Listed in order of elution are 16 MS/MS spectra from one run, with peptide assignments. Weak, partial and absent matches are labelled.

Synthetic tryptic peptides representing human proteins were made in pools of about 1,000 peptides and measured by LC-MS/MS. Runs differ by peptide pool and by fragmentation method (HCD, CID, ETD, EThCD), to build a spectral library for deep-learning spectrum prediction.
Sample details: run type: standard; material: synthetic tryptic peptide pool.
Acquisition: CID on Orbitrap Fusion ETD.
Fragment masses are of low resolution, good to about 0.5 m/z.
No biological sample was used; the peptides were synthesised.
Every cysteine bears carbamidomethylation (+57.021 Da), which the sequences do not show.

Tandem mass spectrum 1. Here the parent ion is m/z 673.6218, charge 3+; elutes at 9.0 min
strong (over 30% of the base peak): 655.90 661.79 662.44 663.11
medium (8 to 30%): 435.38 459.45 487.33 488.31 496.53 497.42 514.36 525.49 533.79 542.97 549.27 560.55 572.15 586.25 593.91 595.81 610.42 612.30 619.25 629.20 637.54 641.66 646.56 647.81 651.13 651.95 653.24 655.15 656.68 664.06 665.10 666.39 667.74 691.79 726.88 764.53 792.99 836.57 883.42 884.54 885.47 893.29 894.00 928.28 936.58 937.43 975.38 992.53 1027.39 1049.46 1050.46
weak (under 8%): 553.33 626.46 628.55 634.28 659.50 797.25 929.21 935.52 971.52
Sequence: KM(+15.99)SGGSTMSSGGGNTNNSNSK [75%]; or KMSGGSTM(+15.99)SSGGGNTNNSNSK [20%]
Labelled peaks (first sequence): 435.38 -> y(4) | 514.36 -> b(11)++ | 525.49 -> y(11)++ | 542.97 -> b(12)++ | 549.27 -> y(5) | 612.30 -> y(13)++ | 628.55 -> b(14)++ | 663.11 -> y(6) | 664.06 -> y(6) iso1 | 667.74 -> precursor-H2O+++ | 764.53 -> y(7) | 792.99 -> b(17)++ | 836.57 -> b(18)++ | 883.42 -> b(9) | 893.29 -> b(19)++ | 935.52 -> y(9) | 992.53 -> y(10) | 1027.39 -> b(11) | 1049.46 -> y(11) | 1050.46 -> y(11) iso1

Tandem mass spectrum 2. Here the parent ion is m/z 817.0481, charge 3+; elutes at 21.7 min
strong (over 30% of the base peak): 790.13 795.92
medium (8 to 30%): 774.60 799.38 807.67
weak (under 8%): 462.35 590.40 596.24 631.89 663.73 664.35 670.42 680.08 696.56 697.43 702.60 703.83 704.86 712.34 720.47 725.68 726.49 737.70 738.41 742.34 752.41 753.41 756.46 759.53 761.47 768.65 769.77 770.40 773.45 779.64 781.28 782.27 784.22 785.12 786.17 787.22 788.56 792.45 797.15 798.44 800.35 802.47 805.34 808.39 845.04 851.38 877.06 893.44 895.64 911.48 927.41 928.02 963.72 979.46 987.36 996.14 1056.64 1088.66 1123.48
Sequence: LCANHTITPDM(+15.99)SLQNM(+15.99)KGTER [99%]
PTMs: oxidation on M11 and oxidation on M16; Molecular formula: C98H165N31O36S3; Precursor mass error: +1.2 ppm
Labelled peaks: 462.35 -> y(4) | 596.24 -> b(5) | 697.43 -> b(6) | 799.38 -> b(14)++ | 851.38 -> y(7) | 911.48 -> b(8) | 979.46 -> y(8) | 1123.48 -> b(10)

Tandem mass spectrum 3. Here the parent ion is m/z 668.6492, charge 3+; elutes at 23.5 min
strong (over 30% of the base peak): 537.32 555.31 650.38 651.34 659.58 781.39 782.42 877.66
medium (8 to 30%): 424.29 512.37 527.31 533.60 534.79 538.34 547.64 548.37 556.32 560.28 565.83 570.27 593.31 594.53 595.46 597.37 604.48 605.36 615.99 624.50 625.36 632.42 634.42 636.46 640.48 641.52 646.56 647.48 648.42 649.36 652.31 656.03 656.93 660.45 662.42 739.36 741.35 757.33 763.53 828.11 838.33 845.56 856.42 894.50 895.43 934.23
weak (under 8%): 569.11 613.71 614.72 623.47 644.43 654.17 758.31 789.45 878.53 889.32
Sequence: unknown

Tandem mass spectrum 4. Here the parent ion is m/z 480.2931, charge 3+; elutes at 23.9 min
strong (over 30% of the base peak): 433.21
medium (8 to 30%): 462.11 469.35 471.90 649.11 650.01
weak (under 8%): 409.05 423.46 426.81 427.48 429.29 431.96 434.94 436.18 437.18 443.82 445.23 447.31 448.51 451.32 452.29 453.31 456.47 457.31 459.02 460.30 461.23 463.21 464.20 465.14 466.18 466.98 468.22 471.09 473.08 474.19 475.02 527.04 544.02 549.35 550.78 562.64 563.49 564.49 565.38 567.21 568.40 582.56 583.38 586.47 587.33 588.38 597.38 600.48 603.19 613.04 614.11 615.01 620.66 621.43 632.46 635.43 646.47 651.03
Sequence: no peptide assigned

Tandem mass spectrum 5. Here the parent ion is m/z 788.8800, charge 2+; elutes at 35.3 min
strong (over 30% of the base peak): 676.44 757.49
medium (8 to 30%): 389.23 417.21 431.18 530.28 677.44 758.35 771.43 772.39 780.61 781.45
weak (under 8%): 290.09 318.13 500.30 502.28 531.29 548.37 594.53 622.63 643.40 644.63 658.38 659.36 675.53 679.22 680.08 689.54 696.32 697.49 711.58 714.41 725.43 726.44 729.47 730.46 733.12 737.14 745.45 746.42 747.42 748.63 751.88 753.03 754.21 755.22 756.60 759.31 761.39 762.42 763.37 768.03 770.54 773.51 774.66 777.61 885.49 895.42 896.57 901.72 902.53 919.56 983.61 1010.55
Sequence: none found

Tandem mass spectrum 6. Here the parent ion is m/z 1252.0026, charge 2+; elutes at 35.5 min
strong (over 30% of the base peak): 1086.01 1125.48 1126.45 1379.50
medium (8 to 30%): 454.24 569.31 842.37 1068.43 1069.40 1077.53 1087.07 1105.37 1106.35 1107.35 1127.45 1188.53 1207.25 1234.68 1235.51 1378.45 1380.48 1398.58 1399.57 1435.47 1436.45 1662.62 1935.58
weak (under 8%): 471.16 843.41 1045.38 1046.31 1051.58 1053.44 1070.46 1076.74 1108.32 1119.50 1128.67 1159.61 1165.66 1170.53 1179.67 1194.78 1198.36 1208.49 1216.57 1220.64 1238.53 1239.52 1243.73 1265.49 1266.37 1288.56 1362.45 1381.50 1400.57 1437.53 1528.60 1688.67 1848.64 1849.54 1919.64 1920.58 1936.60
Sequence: WFHNACCECIGPECIDYGSK [90%]
PTMs: only the fixed ones; Molecular formula: C106H151N29O34S4; Precursor mass error: +1.8 ppm
Labelled peaks: 454.24 -> y(4) | 471.16 -> b(3) | 569.31 -> y(5) | 842.37 -> y(7) | 1068.43 -> y(9) | 1077.53 -> a(8) | 1105.37 -> b(8) | 1125.48 -> y(10) | 1126.45 -> y(10) iso1 | 1220.64 -> y(11)-H2O | 1238.53 -> y(11) | 1265.49 -> b(9) | 1266.37 -> b(9) iso1 | 1378.45 -> b(10) | 1398.58 -> y(12) | 1399.57 -> y(12) iso1 | 1435.47 -> b(11)

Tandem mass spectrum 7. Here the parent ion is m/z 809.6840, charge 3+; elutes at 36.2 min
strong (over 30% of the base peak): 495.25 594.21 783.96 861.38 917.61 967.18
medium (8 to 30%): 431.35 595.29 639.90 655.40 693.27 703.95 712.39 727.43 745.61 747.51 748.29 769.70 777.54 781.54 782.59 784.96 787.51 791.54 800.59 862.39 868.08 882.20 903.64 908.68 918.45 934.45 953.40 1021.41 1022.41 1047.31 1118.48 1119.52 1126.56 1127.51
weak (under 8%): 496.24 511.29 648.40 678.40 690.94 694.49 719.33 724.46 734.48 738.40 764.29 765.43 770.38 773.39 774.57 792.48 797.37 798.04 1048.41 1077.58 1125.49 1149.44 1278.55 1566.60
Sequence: not identified

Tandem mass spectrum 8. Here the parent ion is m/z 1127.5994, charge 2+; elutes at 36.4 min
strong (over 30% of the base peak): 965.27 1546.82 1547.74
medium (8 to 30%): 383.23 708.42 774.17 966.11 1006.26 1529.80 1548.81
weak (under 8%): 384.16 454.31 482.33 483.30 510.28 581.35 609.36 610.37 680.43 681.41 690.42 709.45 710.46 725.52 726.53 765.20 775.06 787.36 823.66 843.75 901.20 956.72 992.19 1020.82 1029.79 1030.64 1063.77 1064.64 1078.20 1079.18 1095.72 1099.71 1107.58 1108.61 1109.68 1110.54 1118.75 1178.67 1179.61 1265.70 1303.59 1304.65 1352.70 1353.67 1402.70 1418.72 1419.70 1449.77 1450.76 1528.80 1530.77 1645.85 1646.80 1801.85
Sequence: VPEPWVPPSSAPREPSSPLPK [99%]
PTMs: none; Molecular formula: C104H160N26O30; Precursor mass error: +2.2 ppm
Labelled peaks: 454.31 -> y(4) | 581.35 -> a(5) | 609.36 -> b(5) | 680.43 -> a(6) | 690.42 -> b(6)-H2O | 708.42 -> b(6) | 709.45 -> b(6) iso1 | 774.17 -> y(15)++ | 787.36 -> b(7)-H2O | 823.66 -> y(16)++ | 965.27 -> y(18)++ | 1006.26 -> b(19)++ | 1029.79 -> y(19)++ | 1078.20 -> y(20)++ | 1107.58 -> y(10) | 1108.61 -> y(10) iso1 | 1118.75 -> precursor-H2O++ | 1178.67 -> y(11) | 1179.61 -> y(11) iso1 | 1352.70 -> y(13) | 1353.67 -> y(13) iso1 | 1449.77 -> y(14) | 1450.76 -> y(14) iso1 | 1528.80 -> y(15)-H2O | 1529.80 -> b(14) | 1530.77 -> b(14) iso1 | 1546.82 -> y(15) | 1547.74 -> y(15) iso1 | 1645.85 -> y(16) | 1646.80 -> y(16) iso1

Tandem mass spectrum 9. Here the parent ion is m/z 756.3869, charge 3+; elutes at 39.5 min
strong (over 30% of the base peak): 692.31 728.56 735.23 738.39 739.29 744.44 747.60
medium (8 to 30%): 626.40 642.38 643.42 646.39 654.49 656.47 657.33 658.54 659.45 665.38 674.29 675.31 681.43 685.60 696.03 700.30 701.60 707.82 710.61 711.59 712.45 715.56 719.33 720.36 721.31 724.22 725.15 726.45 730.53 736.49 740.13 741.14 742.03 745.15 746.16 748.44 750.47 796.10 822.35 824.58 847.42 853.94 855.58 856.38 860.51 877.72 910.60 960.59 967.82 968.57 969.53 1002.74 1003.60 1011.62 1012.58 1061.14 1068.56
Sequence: none found

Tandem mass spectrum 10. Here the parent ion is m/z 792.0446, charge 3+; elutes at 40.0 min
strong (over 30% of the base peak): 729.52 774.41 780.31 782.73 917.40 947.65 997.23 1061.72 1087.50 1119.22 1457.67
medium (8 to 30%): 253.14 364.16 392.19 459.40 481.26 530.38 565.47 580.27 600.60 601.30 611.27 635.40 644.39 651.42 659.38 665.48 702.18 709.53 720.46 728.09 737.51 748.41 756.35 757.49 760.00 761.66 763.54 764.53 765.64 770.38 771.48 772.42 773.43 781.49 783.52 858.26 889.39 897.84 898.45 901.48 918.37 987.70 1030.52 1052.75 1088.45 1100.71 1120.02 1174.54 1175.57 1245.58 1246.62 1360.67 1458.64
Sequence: no reliable match

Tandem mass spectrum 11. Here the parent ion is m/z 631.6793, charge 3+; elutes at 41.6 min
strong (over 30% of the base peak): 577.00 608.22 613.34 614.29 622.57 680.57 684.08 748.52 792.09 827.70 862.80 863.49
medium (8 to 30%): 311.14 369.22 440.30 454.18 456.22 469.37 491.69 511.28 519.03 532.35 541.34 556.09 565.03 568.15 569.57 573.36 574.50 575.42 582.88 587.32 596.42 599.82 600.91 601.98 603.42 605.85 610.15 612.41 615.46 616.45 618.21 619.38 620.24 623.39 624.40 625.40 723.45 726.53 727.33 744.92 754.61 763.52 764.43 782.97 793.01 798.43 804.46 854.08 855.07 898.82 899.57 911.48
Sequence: unassigned

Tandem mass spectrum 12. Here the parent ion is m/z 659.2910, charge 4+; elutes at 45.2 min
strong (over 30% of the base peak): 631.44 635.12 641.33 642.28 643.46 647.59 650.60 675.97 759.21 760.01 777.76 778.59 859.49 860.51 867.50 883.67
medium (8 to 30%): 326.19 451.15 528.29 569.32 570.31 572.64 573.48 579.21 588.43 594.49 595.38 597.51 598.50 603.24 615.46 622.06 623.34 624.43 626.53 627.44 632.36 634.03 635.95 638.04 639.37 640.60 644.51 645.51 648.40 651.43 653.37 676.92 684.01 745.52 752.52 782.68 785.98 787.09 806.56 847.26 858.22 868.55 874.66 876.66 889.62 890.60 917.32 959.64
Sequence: AGCAPLM(+15.99)EAYGFPWPEM(+15.99)LHCHK [90%]
PTMs: oxidation on M7 and oxidation on M17; Molecular formula: C117H168N30O32S4; Precursor mass error: +1.0 ppm
Labelled peaks: 569.32 -> b(11)++ | 627.44 -> y(9)++ | 675.97 -> y(10)++ | 759.21 -> y(18)+++ | 777.76 -> y(12)++ | 859.49 -> y(13)++ | 917.32 -> b(9) | 959.64 -> y(15)++

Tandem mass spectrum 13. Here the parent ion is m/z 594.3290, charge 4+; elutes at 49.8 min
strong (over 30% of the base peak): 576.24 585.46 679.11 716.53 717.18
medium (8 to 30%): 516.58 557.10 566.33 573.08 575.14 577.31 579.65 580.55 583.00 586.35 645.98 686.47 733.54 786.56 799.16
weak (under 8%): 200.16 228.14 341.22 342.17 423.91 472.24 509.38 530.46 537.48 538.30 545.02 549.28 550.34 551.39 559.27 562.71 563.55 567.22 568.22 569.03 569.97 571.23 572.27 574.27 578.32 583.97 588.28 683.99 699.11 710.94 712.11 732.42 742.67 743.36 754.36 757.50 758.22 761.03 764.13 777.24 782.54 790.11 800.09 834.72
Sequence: unassigned

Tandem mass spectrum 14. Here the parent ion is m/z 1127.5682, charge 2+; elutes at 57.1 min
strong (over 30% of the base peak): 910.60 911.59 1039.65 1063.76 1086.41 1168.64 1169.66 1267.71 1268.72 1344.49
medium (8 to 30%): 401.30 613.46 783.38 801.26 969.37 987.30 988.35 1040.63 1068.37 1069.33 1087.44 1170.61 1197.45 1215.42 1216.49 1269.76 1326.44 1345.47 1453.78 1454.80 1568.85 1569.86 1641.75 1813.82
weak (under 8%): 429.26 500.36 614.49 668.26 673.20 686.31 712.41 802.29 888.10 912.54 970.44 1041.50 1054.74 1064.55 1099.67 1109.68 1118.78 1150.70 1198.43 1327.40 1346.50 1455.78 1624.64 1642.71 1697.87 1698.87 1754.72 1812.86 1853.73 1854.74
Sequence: not identified

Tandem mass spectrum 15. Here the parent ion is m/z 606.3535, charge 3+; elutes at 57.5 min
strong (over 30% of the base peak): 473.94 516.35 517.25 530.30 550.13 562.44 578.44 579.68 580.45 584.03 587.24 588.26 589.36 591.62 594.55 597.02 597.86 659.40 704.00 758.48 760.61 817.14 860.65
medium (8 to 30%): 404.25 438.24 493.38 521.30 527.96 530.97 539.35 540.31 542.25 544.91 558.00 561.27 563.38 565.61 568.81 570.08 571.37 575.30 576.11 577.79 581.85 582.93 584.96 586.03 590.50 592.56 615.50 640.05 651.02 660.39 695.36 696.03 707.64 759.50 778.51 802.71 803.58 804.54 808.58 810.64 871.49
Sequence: unassigned

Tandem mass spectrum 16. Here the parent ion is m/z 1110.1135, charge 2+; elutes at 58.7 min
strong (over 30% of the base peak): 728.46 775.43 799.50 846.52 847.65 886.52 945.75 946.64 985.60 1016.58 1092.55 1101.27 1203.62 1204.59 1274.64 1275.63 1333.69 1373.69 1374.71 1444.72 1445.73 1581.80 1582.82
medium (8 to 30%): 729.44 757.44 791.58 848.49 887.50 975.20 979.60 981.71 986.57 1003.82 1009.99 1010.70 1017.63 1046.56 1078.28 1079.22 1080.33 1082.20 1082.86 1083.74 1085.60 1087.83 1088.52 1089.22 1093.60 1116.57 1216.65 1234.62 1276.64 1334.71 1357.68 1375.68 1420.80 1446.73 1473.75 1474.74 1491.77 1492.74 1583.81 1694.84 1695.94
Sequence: SLGAPVLHAVASMVSAPLETLR [99%]
PTMs: none; Molecular formula: C98H167N27O29S; Precursor mass error: -0.9 ppm
Labelled peaks: 728.46 -> y(6) | 729.44 -> y(6) iso1 | 757.44 -> b(8)-H2O | 775.43 -> b(8) | 791.58 -> y(15)++ | 799.50 -> y(7) | 846.52 -> b(9) | 886.52 -> y(8) | 887.50 -> y(8) iso1 | 981.71 -> y(19)++ | 985.60 -> y(9) | 986.57 -> y(9) iso1 | 1009.99 -> y(20)++ | 1016.58 -> b(11) | 1017.63 -> b(11) iso1 | 1085.60 -> b(12)-H2O | 1101.27 -> precursor-H2O++ | 1116.57 -> y(10) | 1203.62 -> y(11) | 1204.59 -> y(11) iso1 | 1216.65 -> b(13)-H2O | 1234.62 -> b(13) | 1274.64 -> y(12) | 1275.63 -> y(12) iso1 | 1333.69 -> b(14) | 1334.71 -> b(14) iso1 | 1373.69 -> y(13) | 1374.71 -> y(13) iso1 | 1420.80 -> b(15) | 1444.72 -> y(14) | 1445.73 -> y(14) iso1 | 1473.75 -> b(16)-H2O | 1474.74 -> b(16)-H2O iso1 | 1491.77 -> b(16) | 1492.74 -> b(16) iso1 | 1581.80 -> y(15) | 1582.82 -> y(15) iso1 | 1694.84 -> y(16) | 1695.94 -> y(16) iso1